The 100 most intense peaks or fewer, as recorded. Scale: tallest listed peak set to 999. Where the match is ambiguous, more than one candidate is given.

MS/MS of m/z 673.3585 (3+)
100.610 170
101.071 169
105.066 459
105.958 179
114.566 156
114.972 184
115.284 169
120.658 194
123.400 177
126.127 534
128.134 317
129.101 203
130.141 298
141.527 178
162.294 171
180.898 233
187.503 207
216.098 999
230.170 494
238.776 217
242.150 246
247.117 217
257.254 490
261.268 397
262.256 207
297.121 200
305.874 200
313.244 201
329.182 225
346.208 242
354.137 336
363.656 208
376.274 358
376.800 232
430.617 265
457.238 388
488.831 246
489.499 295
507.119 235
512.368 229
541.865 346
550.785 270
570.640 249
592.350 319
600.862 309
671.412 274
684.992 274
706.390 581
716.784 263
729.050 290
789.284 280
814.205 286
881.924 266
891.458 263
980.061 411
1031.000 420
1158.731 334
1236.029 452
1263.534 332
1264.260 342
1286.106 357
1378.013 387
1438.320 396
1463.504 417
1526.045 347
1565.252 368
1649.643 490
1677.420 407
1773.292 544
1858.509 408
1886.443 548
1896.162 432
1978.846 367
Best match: SQLQVDQLTADLNSEK(tmt) 90%
Modified residues: a TMT 6/10/11-plex tag on K16; Elemental formula: C82[13C]4H145N22[15N]O32; Intensity explained: 20%; Bonds covered: 6 of 15; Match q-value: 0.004; Neutral mass: 2017.054 Da
Assigned peaks:
* 216.10 = b2
* 706.39 = y4
* 126.13 = reporter ion
* 230.17 = tag ion
* 457.24 = b4
* 376.27 = y1
* 592.35 = y3
* 128.13 = reporter ion
* 130.14 = reporter ion
* 329.18 = b3
* 101.07 = imm(Q)

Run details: Organism(s): Mytilus galloprovincialis. The sample: run type: fraction series; material: gills; mixed conditions: control, solvent control (acetone) and TDCPP 10 µg/L at 7 and 28 days; extract: high pH reversed-phase peptide fraction; fraction: fraction 2. Cleaved with trypsin. Run on LTQ Orbitrap Elite.